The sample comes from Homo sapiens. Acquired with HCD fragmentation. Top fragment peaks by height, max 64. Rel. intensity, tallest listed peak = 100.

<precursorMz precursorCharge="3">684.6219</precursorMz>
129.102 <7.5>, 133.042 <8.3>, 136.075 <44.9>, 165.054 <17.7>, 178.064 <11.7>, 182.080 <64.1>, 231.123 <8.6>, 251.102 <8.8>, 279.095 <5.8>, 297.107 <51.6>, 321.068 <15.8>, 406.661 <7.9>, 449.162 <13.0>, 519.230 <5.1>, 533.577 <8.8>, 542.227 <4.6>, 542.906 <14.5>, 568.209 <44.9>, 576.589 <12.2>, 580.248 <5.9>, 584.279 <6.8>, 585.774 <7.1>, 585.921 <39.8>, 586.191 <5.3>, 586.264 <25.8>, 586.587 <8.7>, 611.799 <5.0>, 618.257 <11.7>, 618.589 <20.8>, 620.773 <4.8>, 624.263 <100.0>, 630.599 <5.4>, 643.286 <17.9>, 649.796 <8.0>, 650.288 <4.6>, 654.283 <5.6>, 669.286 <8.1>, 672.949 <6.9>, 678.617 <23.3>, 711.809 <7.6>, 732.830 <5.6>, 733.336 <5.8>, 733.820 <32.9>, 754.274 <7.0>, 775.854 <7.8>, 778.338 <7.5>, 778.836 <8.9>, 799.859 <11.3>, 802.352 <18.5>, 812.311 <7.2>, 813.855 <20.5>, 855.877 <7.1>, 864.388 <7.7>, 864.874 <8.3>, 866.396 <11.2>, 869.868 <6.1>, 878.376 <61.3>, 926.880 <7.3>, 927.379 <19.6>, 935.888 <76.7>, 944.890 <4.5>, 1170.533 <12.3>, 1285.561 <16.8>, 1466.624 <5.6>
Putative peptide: C[Carbamidomethyl]C[Carbamidomethyl]KHPEAKRMPC[Carbamidomethyl]AEDY - 99%
Formula: C83H130N26O27S4; Precursor error: -2.1 ppm; Source protein: Albumin (ALB, P02768); Position in protein: 461-476; Taxon: Homo sapiens; Observed mass: 2050.844 Da
Identified fragments: 133.042 = a(1), 136.075 = imm. Y, 182.080 = y(1), 279.095 = y(2)-H2O, 297.107 = y(2), 321.068 = b(2), 406.661 = b(6)^2, 449.162 = b(3), 568.209 = b(4)-H2O, 584.279 = b(9)^2, 620.773 = y(10)^2, 649.796 = b(10)^2, 678.617 = precursor-H2O^3, 733.820 = y(12)^2, 754.274 = y(6), 778.338 = b(12)^2, 778.836 = b(12)^2+i, 802.352 = y(13)^2, 812.311 = b(6), 813.855 = b(13)^2, 866.396 = y(14)^2, 869.868 = b(14)-NH3^2, 878.376 = b(14)^2, 926.880 = b(15)-H2O^2, 927.379 = b(15)-NH3^2, 935.888 = b(15)^2, 1466.624 = y(12)